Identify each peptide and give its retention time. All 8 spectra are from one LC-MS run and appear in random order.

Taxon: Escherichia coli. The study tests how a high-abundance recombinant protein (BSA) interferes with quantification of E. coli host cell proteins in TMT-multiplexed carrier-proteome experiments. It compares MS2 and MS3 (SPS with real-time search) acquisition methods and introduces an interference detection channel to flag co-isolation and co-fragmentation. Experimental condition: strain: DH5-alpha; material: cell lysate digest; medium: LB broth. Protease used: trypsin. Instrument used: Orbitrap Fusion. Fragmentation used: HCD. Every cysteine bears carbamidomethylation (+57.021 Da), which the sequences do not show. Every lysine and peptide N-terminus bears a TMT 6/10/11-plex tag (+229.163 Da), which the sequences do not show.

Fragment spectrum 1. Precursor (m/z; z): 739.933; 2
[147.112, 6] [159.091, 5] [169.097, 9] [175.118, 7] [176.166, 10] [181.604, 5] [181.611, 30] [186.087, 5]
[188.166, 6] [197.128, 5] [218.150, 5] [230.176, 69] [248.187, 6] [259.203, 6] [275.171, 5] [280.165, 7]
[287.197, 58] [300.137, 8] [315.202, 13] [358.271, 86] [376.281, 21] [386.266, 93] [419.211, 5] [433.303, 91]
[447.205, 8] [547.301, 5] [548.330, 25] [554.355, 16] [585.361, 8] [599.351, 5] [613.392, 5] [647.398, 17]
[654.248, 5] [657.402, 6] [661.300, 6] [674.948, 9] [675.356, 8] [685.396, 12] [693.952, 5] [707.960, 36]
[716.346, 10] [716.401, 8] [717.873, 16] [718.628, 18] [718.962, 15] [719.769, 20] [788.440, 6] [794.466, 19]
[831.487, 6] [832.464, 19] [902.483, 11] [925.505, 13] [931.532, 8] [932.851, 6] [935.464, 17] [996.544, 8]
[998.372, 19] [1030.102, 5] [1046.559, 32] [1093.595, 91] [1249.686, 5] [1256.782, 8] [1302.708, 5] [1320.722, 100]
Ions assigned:
- 376.281: y1
- 433.303: y2
- 548.330: y3
- 647.398: y4
- 794.466: y5
- 925.505: y6
- 996.544: y7
- 1093.595: y8
- 547.301: y8^2
- 287.197: b1
- 386.266: b2
- 554.355: b4
- 685.396: b5
- 832.464: b6
- 931.532: b7
- 1046.559: b8
- 259.203: a1
- 358.271: a2
- 657.402: a5
- 169.097: int. PA
- 197.128: int. VP
- 300.137: int. PAM
Suggested sequence: GVPAMFVN[Deamidated]GK - firm, 99%
Elution time: 45.7 minutes

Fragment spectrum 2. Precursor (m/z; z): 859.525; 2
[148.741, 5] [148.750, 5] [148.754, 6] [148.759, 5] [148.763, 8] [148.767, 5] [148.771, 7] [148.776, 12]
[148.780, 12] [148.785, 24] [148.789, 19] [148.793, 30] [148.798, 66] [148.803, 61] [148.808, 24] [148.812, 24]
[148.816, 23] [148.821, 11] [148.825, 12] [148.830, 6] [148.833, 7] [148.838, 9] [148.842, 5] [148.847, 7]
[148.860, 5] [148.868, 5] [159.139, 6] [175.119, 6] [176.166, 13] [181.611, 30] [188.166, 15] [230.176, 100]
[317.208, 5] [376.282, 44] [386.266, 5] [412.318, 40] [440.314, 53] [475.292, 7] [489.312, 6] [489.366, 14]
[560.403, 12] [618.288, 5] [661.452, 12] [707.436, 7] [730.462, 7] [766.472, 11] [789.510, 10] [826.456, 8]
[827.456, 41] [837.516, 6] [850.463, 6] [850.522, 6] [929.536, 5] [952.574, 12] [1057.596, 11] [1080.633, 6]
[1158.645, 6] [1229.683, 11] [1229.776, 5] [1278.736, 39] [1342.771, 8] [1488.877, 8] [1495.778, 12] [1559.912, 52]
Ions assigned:
- 376.282: y1
- 489.366: y2
- 560.403: y3
- 661.452: y4
- 789.510: y5
- 952.574: y6
- 1080.633: y7
- 1278.736: y9
- 440.314: b2
- 766.472: b5
- 929.536: b6
- 1057.596: b7
- 1158.645: b8
- 1229.683: b9
- 1342.771: b10
- 412.318: a2
- 850.522: precursor-H2O^2
Suggested sequence: PLPTQYQTAIK - firm, 99%
Elution time: 28.5 minutes

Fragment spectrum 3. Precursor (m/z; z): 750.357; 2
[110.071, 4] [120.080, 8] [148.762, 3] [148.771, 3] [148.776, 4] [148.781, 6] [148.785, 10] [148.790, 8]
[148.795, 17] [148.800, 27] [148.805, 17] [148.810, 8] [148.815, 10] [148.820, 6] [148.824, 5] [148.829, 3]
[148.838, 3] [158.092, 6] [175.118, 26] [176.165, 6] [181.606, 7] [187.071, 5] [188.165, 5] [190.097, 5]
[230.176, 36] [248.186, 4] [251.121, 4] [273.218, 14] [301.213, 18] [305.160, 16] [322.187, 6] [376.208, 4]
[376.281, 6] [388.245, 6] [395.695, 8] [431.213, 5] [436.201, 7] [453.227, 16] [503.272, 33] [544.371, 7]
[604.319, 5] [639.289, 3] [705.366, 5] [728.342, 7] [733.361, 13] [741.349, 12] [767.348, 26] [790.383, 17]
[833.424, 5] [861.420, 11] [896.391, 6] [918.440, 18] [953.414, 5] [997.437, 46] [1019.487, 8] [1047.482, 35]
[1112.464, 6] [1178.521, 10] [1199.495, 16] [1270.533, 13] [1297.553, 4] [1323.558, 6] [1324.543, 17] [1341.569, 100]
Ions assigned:
- 175.118: y1
- 322.187: y2
- 453.227: y3
- 639.289: y5
- 767.348: y7
- 896.391: y8
- 997.437: y9
- 1112.464: y10
- 1199.495: y11
- 301.213: b1
- 388.245: b2
- 503.272: b3
- 604.319: b4
- 733.361: b5
- 790.383: b6
- 861.420: b7
- 918.440: b8
- 1047.482: b9
- 1178.521: b10
- 158.092: y1-NH3
- 305.160: y2-NH3
- 436.201: y3-NH3
- 705.366: a5
- 833.424: a7
- 1019.487: a9
- 741.349: precursor-H2O^2
- 187.071: int. EG
- 120.080: imm F
Suggested sequence: ASDTEGAGEMFR - firm, 99%
Elution time: 8.2 minutes

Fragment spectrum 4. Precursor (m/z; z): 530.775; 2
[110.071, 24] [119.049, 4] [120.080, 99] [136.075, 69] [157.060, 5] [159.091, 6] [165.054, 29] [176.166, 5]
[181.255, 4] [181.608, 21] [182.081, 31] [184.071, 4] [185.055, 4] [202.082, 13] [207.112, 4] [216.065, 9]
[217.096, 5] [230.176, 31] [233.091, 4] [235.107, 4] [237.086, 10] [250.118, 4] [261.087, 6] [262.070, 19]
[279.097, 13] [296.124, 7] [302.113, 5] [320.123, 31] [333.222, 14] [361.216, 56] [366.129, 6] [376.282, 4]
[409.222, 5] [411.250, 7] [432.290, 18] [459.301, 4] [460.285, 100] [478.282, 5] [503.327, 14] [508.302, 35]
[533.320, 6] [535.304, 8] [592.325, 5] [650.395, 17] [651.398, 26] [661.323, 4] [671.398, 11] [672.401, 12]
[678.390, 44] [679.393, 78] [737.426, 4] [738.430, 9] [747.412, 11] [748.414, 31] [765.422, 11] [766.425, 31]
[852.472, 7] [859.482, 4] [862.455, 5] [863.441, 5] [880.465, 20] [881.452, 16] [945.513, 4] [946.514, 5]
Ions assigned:
- 182.081: y1
- 296.124: y2
- 361.216: b1
- 460.285: b2
- 678.390: b4
- 765.422: b5
- 279.097: y2-NH3
- 366.129: y3-NH3
- 747.412: b5-H2O
- 862.455: b6-NH3
- 333.222: a1
- 432.290: a2
- 503.327: a3
- 650.395: a4
- 737.426: a5
- 184.071: int. SN-H2O
- 202.082: int. SN
- 207.112: int. FS-CO
- 217.096: int. FS-H2O
- 235.107: int. FS
- 120.080: imm F
- 136.075: imm Y
Suggested sequence: MVAFSNY - good, 95%
Elution time: 36.1 minutes

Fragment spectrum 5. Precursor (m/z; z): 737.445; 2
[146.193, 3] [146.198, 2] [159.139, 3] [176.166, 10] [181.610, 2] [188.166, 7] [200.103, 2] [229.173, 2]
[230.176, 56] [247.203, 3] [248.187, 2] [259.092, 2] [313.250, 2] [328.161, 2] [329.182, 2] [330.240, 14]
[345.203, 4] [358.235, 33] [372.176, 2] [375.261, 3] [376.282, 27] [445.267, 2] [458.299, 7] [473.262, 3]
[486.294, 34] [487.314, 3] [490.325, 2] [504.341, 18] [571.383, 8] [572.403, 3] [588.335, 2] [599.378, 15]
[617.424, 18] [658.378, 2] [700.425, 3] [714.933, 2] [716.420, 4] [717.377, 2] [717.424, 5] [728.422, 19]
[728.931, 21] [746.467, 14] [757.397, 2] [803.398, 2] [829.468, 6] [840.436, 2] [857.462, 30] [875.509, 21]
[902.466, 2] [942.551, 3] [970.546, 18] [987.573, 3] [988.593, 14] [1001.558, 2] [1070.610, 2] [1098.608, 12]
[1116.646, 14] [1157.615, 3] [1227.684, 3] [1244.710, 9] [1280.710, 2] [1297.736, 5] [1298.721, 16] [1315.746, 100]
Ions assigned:
- 376.282: y1
- 504.341: y2
- 617.424: y3
- 746.467: y4
- 875.509: y5
- 988.593: y6
- 1116.646: y7
- 358.235: b1
- 486.294: b2
- 599.378: b3
- 728.422: b4
- 857.462: b5
- 970.546: b6
- 1098.608: b7
- 487.314: y2-NH3
- 840.436: b5-NH3
- 330.240: a1
- 458.299: a2
- 571.383: a3
- 700.425: a4
- 829.468: a5
- 942.551: a6
- 1070.610: a7
- 728.931: precursor-NH3^2
- 259.092: int. EE
Suggested sequence: QQIEELQK - firm, 99%
Elution time: 9.8 minutes

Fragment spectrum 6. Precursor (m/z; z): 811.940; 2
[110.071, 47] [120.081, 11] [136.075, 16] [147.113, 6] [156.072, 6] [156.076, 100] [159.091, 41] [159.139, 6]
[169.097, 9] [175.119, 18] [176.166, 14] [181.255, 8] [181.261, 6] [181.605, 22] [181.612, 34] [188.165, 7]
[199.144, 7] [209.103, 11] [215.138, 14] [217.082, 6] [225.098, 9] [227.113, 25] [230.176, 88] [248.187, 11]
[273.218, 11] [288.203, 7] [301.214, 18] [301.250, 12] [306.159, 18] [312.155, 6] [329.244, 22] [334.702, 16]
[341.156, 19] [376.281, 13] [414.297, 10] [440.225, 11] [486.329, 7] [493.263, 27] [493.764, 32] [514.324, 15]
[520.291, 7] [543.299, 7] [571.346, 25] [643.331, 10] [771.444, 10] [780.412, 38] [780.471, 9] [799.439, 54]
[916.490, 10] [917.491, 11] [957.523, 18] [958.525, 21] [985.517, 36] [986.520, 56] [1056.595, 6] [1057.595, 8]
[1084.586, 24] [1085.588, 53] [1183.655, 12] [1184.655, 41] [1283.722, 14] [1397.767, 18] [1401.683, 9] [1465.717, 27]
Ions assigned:
- 156.076: y1
- 227.113: y2
- 341.156: y3
- 440.225: y4
- 329.244: b1
- 514.324: b3
- 571.346: b4
- 799.439: b6
- 985.517: b7
- 1084.586: b8
- 1183.655: b9
- 209.103: y2-H2O
- 301.250: a1
- 486.329: a3
- 771.444: a6
- 957.523: a7
- 1056.595: a8
- 110.071: imm H
- 159.091: imm W
- 958.525: a7 M+1
Suggested sequence: VGQGPMWVVVNAH - firm, 99%
Elution time: 63.2 minutes

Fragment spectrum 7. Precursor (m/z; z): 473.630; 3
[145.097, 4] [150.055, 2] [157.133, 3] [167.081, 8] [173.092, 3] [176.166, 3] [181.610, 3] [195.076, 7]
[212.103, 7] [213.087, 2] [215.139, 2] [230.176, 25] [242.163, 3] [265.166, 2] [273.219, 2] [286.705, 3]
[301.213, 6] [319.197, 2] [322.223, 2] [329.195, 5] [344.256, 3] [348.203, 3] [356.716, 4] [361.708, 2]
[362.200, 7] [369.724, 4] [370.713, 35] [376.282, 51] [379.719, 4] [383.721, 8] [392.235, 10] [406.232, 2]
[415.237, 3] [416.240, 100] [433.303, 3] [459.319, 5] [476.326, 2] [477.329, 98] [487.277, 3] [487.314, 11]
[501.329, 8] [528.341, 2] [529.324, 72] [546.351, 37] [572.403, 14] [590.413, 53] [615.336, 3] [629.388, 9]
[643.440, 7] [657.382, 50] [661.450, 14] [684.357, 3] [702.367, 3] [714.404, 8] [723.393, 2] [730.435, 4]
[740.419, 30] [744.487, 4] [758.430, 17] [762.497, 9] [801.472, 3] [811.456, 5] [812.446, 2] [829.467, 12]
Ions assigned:
- 376.282: y1
- 477.329: y2
- 590.413: y3
- 661.450: y4
- 762.497: y5
- 301.213: b1
- 416.240: b2
- 529.324: b3
- 657.382: b4
- 758.430: b5
- 829.467: b6
- 459.319: y2-H2O
- 572.403: y3-H2O
- 286.705: y3-H2O^2
- 643.440: y4-H2O
- 322.223: y4-H2O^2
- 744.487: y5-H2O
- 740.419: b5-H2O
- 811.456: b6-H2O
- 812.446: b6-NH3
- 273.219: a1
- 501.329: a3
- 629.388: a4
- 730.435: a5
- 801.472: a6
- 145.097: int. TA-CO
- 173.092: int. TA
- 215.139: int. LT
Suggested sequence: ADLQTALTK - firm, 99%
Elution time: 20.3 minutes

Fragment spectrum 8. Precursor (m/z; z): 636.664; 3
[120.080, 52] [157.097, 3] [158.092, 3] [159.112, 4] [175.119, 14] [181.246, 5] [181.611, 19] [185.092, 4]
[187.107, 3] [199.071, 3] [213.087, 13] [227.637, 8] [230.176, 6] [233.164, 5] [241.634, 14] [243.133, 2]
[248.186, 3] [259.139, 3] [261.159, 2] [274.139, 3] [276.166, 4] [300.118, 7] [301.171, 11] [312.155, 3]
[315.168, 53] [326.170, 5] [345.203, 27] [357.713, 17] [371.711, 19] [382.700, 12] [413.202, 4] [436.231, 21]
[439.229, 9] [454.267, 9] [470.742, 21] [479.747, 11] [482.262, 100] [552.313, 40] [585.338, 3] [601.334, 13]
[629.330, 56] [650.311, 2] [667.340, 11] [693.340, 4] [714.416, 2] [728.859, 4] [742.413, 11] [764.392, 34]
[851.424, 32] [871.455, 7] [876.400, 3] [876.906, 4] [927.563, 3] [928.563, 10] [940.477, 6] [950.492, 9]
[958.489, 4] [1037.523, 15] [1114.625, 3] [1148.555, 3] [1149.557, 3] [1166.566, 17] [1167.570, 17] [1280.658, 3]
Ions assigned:
- 175.119: y1
- 276.166: y2
- 439.229: y3
- 552.313: y4
- 667.340: y5
- 764.392: y6
- 382.700: y6^2
- 851.424: y7
- 950.492: y8
- 1037.523: y9
- 1166.566: y10
- 345.203: b1
- 482.262: b2
- 241.634: b2^2
- 629.330: b3
- 315.168: b3^2
- 742.413: b4
- 371.711: b4^2
- 871.455: b5
- 436.231: b5^2
- 958.489: b6
- 479.747: b6^2
- 158.092: y1-NH3
- 259.139: y2-NH3
- 650.311: y5-NH3
- 1148.555: y10-H2O
- 1149.557: y10-NH3
- 940.477: b6-H2O
- 470.742: b6-H2O^2
- 454.267: a2
- 601.334: a3
- 714.416: a4
- 157.097: int. SP-CO
- 159.112: int. SV-CO
- 185.092: int. SP
- 187.107: int. SV
- 213.087: int. PD
- 233.164: int. FI-CO
- 243.133: int. IE
- 261.159: int. FI
- 274.139: int. SVS
- 300.118: int. SPD
- 326.170: int. PDI
- 413.202: int. SPDI
- 120.080: imm F
- 1167.570: y10 M+1
Suggested sequence: DHFIESVSPDIYTR - firm, 99%
Elution time: 27.5 minutes